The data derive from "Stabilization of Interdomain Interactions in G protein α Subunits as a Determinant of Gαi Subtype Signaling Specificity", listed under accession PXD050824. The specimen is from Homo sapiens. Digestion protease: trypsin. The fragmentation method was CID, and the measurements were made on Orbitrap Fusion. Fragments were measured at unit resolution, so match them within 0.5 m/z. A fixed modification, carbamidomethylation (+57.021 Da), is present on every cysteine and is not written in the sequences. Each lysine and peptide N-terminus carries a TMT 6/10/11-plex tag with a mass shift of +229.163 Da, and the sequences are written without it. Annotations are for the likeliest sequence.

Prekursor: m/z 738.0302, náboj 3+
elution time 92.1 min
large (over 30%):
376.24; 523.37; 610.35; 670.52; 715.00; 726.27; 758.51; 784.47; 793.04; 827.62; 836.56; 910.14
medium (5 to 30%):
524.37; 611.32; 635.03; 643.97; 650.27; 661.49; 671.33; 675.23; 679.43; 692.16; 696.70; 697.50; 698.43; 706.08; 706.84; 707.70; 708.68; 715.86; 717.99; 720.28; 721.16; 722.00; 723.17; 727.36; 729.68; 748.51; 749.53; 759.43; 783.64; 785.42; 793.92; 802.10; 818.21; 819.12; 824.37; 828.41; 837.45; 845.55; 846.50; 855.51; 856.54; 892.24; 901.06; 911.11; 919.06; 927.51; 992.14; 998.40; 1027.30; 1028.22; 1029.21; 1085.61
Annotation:
836.56 → b16-H2O^2
523.37 → y2
715.00 → b13^2
910.14 → b17-H2O^2
758.51 → b14^2
670.52 → b12-H2O^2
784.47 → y5
610.35 → y3
793.04 → b15-H2O^2
376.24 → y1
697.50 → y4
706.08 → b13-H2O^2
643.97 → b11^2
749.53 → b14-H2O^2
855.51 → y6
679.43 → b12^2 or y4-H2O
845.55 → b16^2
635.03 → b11-H2O^2
524.37 → y2 isotope
698.43 → y4 isotope
919.06 → b17^2
785.42 → y5 isotope
611.32 → y3 isotope
856.54 → y6 isotope
824.37 → b6
998.40 → b8
650.27 → b4
1085.61 → b9
802.10 → b15^2
Top candidate: GFDTSSSSSNSAASSSFK (0.99)
Mods: only the fixed ones
Elemental formula: C87[13C]8H148N22[15N]2O36
Calculated mass: 2211.0697 Da
Share of listed intensity explained: 65%
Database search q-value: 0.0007
Source protein: Nuclear pore complex protein Nup153 (NUP153, P49790)
Protein positions: 887-904
Neutral mass: 2211.069 Da
Stretches of unproven order: G1-T4, N10-S11